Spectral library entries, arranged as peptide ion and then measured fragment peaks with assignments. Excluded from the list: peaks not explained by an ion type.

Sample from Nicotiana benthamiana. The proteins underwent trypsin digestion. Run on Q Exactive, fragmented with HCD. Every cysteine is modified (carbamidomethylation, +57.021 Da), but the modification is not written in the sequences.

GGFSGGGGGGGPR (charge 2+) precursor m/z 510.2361
175.119 [16%] y1;
262.119 [13%] b3;
500.259 [19%] y6;
557.283 [26%] y7;
671.322 [100%] y9;
740.346 [15%] y10-H2O;
758.356 [93%] y10
Posterior probability: 0.99